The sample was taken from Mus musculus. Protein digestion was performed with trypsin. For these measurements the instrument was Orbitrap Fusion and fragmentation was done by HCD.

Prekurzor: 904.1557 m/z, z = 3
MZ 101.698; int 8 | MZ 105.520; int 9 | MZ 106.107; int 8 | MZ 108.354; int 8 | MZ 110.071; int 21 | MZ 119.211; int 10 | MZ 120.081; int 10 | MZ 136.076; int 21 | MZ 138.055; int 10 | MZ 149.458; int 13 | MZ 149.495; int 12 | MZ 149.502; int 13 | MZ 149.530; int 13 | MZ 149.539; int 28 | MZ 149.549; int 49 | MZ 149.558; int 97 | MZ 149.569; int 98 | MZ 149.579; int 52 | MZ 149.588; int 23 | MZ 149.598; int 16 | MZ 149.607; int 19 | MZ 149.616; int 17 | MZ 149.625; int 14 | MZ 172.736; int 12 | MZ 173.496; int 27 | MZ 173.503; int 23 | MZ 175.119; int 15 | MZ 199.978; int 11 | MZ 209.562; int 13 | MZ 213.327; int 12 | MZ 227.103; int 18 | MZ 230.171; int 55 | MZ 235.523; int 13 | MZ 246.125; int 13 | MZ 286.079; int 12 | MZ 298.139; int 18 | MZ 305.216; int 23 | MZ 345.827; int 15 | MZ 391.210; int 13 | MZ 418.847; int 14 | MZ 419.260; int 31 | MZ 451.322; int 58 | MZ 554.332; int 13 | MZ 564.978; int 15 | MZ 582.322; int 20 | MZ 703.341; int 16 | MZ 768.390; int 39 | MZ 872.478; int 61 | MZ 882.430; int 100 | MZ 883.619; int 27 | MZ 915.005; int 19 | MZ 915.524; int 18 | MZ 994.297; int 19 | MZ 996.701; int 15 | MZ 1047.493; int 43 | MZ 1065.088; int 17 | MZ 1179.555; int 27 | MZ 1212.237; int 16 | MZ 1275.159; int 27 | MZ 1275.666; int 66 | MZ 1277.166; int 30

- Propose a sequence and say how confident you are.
  (+304.21)-NYGENPEAYNEELK(+304.21)K(+304.21)
ID confidence: near certain

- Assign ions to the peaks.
  882.430 [b5], 451.322 [y1], 768.390 [b4], 419.260 [b1], 883.619 [y2], 1179.555 [b8], 305.216 [whole tag], 136.076 [imm Y], 582.322 [b2], 915.005 [y10++], 298.139 [int(PEA)], 1065.088 [y13++], 996.701 [y3], 554.332 [a2]